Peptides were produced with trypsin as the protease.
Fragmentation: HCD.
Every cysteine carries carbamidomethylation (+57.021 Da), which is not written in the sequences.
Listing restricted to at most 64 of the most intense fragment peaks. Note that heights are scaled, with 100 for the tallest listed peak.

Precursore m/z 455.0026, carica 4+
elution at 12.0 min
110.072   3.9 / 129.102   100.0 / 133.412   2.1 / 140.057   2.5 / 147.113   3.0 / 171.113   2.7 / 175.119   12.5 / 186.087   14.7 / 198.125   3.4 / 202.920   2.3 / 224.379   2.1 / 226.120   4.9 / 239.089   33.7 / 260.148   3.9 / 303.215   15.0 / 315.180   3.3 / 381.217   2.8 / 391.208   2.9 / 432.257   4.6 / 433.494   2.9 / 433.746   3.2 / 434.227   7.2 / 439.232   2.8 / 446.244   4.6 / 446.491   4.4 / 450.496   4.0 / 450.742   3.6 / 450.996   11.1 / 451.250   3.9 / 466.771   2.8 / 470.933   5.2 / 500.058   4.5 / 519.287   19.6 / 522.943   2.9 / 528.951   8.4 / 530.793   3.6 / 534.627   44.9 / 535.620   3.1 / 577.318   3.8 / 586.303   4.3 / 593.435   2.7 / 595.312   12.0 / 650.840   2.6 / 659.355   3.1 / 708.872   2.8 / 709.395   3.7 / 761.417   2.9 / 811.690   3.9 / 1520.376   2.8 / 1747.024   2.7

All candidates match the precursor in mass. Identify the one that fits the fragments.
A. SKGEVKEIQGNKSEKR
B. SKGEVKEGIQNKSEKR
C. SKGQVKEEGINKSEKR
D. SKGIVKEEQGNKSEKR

Result: C, SKGQVKEEGINKSEKR. b and y ions matched: 10 for A, 10 for B, 12 for C and 9 for D.

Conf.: 0.99
Annotation: 175.12: y1; 198.13: b2-H2O; 260.15: y4^2; 303.22: y2; 381.22: y6^2; 432.26: y3; 450.50: precursor-H2O^4; 450.74: precursor-NH3^4; 519.29: y4; 530.79: y9^2; 534.63: y14^3; 577.32: y15^3; 586.30: y10-H2O^2; 595.31: y10^2; 650.84: y11-NH3^2; 659.36: y11^2; 761.42: y6